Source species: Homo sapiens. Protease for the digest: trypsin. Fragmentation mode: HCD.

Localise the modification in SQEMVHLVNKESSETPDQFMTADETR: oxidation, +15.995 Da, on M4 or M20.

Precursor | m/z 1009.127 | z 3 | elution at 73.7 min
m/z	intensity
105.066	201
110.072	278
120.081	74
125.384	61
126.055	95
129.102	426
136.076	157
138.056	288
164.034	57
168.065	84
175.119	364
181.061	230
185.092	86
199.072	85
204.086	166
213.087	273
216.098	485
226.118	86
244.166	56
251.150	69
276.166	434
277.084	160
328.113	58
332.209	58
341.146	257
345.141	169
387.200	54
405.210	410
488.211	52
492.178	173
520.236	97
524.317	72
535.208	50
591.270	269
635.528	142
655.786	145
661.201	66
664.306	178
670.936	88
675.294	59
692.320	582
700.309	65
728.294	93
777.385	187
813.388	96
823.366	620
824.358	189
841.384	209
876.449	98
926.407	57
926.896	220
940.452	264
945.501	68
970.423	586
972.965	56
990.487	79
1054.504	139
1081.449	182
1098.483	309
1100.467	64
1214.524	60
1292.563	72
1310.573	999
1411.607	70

M4 accounts for y7 at 823.366, y8 at 970.423 and y11 at 1310.573, which M20 cannot do. The modification is assigned to M4: SQEM[Oxidation]VHLVNKESSETPDQFMTADETR.

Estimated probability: 0.99
Interpreted peaks: 175.119: y1; 276.166: y2; 405.210: y3; 520.236: y4; 591.270: y5; 692.320: y6; 823.366: y7; 970.423: y8; 1098.483: y9; 1310.573: y11; 655.786: y11^2+; 1411.607: y12; 216.098: b2; 345.141: b3; 492.178: b4; 728.294: b6; 841.384: b7; 940.452: b8; 1054.504: b9; 387.200: y3-H2O; 675.294: y6-NH3; 1081.449: y9-NH3; 1292.563: y11-H2O; 199.072: b2-NH3; 328.113: b3-NH3; 664.306: b6-CH4SO; 777.385: b7-CH4SO; 824.358: b7-NH3; 700.309: a6; 813.388: a7; 185.092: int(PD-CO); 213.087: int(PD); 251.150: int(HL); 277.084: int(EM[Oxidation]); 341.146: int(PDQ); 488.211: int(PDQF); 110.072: immonium H; 120.081: immonium F